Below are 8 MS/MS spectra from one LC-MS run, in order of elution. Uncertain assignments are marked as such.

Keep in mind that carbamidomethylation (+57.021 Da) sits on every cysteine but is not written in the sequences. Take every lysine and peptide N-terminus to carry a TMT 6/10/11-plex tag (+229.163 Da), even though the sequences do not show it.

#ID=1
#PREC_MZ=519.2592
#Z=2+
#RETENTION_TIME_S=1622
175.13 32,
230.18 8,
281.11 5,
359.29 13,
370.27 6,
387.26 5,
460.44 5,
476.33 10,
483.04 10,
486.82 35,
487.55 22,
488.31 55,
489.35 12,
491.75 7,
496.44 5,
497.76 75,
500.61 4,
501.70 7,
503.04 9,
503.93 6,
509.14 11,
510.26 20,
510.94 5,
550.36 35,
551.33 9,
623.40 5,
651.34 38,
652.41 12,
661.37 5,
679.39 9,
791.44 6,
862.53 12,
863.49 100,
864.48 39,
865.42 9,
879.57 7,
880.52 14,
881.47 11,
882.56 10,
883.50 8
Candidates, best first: not identified

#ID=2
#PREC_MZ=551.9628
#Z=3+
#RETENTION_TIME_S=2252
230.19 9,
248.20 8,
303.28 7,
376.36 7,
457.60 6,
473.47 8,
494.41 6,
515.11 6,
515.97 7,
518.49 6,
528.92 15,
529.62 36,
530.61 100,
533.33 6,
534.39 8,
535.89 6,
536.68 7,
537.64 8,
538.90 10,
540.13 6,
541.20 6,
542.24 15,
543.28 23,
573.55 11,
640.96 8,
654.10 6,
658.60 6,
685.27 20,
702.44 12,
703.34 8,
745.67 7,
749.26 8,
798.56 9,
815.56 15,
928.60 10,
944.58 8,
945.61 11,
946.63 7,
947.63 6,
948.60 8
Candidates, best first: unidentified

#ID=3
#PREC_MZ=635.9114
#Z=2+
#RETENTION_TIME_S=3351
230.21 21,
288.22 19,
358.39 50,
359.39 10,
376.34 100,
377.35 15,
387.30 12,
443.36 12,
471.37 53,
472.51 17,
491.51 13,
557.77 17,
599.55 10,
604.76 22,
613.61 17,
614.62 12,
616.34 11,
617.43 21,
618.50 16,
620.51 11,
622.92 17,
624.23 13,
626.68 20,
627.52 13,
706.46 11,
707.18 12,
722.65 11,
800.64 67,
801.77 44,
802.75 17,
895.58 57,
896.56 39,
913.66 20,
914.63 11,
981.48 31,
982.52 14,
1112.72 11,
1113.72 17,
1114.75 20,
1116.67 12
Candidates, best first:
* QLPVLDK (0.70)
Fragment assignments: y_1 376.34; y_2 491.51; y_5 800.64; y_6 913.66; b_2 471.37; b_6 895.58; a_2 443.36; b_1 or y_1-H2O 358.39; y_1 iso1 377.35; b_2 iso1 472.51; y_5 iso1 801.77; b_6 iso1 896.56; y_6 iso1 914.63

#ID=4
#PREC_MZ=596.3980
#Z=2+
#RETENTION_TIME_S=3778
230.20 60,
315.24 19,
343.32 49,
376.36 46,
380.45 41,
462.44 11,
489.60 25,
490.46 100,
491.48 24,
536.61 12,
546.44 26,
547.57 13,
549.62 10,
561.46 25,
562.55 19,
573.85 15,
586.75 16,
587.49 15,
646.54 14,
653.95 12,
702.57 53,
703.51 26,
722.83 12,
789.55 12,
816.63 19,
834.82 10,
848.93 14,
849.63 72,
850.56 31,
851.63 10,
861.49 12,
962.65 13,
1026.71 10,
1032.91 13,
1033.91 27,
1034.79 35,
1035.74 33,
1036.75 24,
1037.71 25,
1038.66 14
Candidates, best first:
* LFGVGLK (0.45)
* LFVGGIK (0.45)
More than one peptide fits the precursor and some of the fragments.
Fragment assignments (best match): y_1 376.36; y_3 546.44; y_5 702.57; y_6 849.63; b_1 343.32; b_2 490.46; b_4 646.54; b_6 816.63; a_2 462.44; precursor-H2O++ 587.49; b_2 iso1 491.48; y_6 iso1 850.56

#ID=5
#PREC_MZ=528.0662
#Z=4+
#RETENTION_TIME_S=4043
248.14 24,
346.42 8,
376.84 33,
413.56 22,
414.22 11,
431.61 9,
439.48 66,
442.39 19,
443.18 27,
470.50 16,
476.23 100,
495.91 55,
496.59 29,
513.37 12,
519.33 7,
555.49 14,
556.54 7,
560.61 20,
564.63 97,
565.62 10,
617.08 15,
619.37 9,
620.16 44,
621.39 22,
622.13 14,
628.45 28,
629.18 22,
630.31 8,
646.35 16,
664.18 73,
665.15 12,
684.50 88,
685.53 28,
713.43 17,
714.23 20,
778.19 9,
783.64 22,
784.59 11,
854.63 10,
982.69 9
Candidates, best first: not identified

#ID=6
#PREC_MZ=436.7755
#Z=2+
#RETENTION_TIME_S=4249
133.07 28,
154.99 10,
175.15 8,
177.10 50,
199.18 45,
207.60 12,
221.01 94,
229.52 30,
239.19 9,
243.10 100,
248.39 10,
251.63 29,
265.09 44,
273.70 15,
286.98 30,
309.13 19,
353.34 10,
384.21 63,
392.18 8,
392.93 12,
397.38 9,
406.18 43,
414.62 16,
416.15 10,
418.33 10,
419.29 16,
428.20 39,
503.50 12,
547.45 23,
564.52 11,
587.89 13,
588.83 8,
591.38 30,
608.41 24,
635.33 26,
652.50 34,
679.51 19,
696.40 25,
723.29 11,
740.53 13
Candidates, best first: unknown

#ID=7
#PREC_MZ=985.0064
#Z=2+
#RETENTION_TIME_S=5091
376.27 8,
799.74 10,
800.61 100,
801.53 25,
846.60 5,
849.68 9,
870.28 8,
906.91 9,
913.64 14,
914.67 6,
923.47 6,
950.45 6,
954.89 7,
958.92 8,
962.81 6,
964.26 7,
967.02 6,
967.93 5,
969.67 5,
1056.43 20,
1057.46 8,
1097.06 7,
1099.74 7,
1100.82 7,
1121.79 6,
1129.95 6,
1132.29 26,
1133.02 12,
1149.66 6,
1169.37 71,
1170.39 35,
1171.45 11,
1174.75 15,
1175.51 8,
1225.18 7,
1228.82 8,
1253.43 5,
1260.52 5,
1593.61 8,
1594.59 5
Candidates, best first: none found

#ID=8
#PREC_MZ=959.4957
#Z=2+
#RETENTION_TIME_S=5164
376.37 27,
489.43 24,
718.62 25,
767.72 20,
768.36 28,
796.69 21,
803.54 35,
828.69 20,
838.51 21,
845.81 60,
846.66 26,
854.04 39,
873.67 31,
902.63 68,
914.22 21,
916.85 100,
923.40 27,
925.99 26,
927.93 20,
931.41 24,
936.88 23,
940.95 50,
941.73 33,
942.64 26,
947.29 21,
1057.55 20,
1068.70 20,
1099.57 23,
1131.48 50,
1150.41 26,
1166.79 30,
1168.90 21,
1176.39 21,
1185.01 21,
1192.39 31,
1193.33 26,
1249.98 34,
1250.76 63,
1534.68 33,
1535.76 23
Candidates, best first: unidentified

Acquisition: The sample is from Mus musculus. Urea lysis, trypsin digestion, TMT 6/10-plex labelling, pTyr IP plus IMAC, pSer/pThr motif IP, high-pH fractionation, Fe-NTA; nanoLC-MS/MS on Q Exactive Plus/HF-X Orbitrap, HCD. Conditions of this sample: method: TMT labelled, phosphopeptide enrichment, LC-MS/MS. Proteolytic enzyme: trypsin. Fragmentation by CID. Expect fragment mass errors of up to 0.5 m/z.